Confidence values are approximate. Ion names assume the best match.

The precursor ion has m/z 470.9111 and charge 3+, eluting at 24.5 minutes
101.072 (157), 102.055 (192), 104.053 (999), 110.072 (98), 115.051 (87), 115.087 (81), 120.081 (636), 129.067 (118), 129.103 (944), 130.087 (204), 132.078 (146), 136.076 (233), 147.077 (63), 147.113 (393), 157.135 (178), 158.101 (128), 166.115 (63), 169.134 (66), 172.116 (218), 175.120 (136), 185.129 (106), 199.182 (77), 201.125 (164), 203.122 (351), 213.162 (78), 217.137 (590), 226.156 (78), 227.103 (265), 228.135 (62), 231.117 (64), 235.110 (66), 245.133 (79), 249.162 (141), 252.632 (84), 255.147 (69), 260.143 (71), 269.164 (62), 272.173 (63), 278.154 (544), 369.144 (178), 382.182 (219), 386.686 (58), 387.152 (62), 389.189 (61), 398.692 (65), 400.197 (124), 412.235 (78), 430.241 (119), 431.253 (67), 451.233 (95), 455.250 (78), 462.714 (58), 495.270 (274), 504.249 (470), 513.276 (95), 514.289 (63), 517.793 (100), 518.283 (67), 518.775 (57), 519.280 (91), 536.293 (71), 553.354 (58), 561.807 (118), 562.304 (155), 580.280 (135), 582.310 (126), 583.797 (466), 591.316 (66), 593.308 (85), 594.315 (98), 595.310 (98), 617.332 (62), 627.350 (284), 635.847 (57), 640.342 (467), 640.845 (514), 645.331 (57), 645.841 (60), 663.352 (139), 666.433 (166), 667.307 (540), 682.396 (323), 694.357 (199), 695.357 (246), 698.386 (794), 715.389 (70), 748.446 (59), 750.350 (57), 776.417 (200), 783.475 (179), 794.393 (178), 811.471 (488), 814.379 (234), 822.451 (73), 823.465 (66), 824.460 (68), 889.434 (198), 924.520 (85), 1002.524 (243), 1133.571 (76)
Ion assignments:
- y1, 147.113
- y2, 278.154
- y4, 504.249
- y4^2+, 252.632
- y5, 617.332
- y8^2+, 519.280
- y9^2+, 583.797
- y10^2+, 640.342
- b2, 245.133
- b6, 794.393
- b9, 1133.571
- y1-H2O, 129.103
- y1-NH3, 130.087
- y2-H2O, 260.143
- y3-H2O, 389.189
- a2, 217.137
- internal IERY, 562.304
- imm E, 102.055
- imm M, 104.053
- imm Y, 136.076
- y10^2+ iso1, 640.845
Putative peptide: MIERYTLPEMK - almost certain, 99%
Mods: none
Calculated mass: 1409.7047 Da
Explained intensity: 38%
Bonds covered: 7 of 10
Precursor neutral mass: 1409.711 Da

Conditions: Source organism: Desulfofundulus sp. TPOSR. Experimental condition: strain: TPOSR (DSM 110707); genome: GCF_011393055.1; material: cells; treatment: lactate (20 mM) as electron donor; time: mid-exponential phase. Enzymatic digestion was performed using trypsin. Instrument = Orbitrap Exploris 480; fragmentation = HCD.